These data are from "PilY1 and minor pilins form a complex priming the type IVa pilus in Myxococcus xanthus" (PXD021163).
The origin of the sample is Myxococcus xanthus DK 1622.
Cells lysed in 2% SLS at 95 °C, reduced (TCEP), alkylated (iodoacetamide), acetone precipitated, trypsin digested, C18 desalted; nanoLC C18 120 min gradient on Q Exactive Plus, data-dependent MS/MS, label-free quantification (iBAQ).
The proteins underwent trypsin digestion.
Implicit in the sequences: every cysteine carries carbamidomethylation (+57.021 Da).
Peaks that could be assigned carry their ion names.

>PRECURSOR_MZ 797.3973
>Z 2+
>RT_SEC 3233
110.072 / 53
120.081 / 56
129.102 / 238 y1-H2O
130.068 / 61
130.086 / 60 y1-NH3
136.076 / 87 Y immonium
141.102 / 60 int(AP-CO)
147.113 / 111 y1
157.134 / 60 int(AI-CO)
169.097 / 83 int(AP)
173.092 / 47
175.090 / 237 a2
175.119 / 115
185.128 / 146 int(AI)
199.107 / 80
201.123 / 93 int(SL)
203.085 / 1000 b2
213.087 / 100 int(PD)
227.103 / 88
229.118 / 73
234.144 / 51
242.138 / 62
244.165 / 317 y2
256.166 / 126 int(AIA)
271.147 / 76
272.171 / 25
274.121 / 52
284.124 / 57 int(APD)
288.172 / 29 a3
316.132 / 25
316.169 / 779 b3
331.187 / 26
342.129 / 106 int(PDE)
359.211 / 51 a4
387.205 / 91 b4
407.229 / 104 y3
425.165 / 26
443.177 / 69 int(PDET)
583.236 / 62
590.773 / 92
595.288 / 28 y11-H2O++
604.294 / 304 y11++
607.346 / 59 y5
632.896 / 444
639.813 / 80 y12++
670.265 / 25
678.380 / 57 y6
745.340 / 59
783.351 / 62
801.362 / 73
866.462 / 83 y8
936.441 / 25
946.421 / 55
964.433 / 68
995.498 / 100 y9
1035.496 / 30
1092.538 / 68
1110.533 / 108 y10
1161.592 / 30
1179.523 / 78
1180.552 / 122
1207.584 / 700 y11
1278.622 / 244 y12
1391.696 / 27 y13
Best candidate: MAIAPDETSASLYPK - almost certain, 99%
Modifications: none | Molecular formula: C70H112N16O24S | Share of listed intensity explained: 72% | Organism: Myxococcus xanthus | Precursor neutral mass: 1592.780 Da